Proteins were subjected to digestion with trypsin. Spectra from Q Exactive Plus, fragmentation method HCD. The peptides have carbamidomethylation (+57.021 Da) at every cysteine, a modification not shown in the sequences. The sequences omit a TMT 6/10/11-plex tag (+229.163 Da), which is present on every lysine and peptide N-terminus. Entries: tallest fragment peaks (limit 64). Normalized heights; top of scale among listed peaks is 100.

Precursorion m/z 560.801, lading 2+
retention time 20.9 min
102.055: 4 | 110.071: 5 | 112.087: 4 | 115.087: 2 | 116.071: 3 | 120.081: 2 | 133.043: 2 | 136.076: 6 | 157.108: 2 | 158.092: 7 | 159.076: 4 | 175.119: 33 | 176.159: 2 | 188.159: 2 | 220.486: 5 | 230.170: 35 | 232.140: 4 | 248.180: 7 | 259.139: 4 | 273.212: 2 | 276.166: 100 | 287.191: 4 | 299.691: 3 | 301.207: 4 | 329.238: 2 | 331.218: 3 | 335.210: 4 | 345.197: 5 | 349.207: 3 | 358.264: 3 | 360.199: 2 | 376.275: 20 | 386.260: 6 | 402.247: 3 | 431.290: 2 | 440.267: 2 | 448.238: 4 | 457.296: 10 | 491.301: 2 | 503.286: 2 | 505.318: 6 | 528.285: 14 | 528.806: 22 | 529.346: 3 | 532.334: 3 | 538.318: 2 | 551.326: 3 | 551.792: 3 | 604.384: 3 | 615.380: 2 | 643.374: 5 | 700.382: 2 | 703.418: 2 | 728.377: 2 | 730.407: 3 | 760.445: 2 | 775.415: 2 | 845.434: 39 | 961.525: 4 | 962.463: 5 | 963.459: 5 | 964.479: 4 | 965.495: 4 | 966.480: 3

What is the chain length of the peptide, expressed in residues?
8 residues in total.

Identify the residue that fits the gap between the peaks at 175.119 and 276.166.
The gap comes to 101.047. The residue that fits is threonine (T), residue mass 101.048.

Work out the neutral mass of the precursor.
1119.587 Da, from (m/z − 1.00728) × 2.

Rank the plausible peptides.
1. GVAWSDTR | 99%

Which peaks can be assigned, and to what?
{"112.087": "immonium R-NH3", "157.108": "y1-H2O", "158.092": "y1-NH3", "175.119": "y1", "230.170": "intact tag", "259.139": "y2-NH3", "276.166": "y2", "287.191": "b1", "358.264": "a2", "386.260": "b2", "457.296": "b3", "551.792": "precursor-H2O++", "615.380": "a4", "643.374": "b4", "730.407": "b5", "845.434": "b6"}

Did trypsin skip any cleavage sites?
Count: 0.